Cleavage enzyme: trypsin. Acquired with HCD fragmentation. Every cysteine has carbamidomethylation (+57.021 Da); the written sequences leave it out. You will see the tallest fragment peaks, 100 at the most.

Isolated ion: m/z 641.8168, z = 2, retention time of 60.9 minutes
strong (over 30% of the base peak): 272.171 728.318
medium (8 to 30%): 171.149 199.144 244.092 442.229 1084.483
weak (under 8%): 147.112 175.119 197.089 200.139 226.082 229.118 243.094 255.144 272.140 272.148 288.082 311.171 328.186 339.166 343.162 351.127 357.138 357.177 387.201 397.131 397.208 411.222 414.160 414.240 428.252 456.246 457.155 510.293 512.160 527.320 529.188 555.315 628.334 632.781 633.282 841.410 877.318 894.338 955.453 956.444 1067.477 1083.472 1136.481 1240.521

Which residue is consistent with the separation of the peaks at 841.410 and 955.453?
Gap 114.043: asparagine (N), residue mass 114.043.

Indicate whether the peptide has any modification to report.
No, there is none to report.

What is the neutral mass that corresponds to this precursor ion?
Subtract 1.00728 from the m/z and multiply the result by 2: 1281.619 Da.

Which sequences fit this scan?
#1 VVENIPEDDPR	99%

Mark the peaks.
m/z 272.17: y2
m/z 728.32: y6
m/z 171.15: a2
m/z 199.14: b2
m/z 1084.48: y9
m/z 244.09: EN internal
m/z 442.23: b4
m/z 457.16: PEDD internal
m/z 955.45: y8
m/z 175.12: y1
m/z 343.16: VEN internal
m/z 226.08: EN-H2O internal
m/z 841.41: y7
m/z 456.25: VENI internal
m/z 229.12: VE internal
m/z 357.18: ENI internal
m/z 555.32: b5
m/z 328.19: b3
m/z 527.32: a5
m/z 255.14: y2-NH3
m/z 339.17: ENI-H2O internal
m/z 387.20: y3

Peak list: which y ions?
y1, y2, y3, y6, y7, y8 and y9.